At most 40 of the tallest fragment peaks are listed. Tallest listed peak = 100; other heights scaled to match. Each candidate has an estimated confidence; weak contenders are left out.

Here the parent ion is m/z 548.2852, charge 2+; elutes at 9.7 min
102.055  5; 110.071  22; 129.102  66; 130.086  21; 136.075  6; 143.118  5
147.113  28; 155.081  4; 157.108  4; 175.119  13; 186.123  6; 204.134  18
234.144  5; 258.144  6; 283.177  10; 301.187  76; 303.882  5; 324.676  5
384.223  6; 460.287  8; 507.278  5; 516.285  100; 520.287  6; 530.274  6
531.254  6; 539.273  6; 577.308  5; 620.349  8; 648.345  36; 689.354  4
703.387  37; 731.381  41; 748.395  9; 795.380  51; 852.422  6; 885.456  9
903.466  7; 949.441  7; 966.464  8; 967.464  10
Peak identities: 147.113 = y1 +K; 204.134 = y2 +G; 301.187 = y3 +P; 520.287 = b4; 577.308 = b5 +G; 648.345 = b6 +A; 324.676 = b6^2+; 795.380 = b7 +M[+15.9949]; 129.102 = y1-18; 130.086 = y1-17; 186.123 = y2-18; 283.177 = y3-18; 384.223 = y4-64; 731.381 = b7-64; 885.456 = b9-64; 620.349 = a6; 516.285 = prec-64^2+; 539.273 = prec-18^2+; 136.075 = imm. Y
Rank 1: RTYVGAM[+15.9949]PGK
Certainty: 99%
Other contenders: none in contention
Modified residues: oxidation on M7; Calculated monoisotopic mass: 1094.5543 Da; Precursor error: +1.4 ppm; Explained intensity: 73%; Cleavages seen: 6 of 9; Source protein: Lon protease homolog, mitochondrial (LONP1, P36776); Residues: 563-572; Residues the ladder does not order: R1-V4

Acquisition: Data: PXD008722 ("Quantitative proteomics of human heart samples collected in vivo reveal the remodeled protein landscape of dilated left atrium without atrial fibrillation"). Sample organism: Homo sapiens. Experimental condition: material: right atrium biopsy; clinical group: mitral valve regurgitation; fraction: 11. Cleavage enzyme: trypsin. Acquisition: HCD on Q Exactive.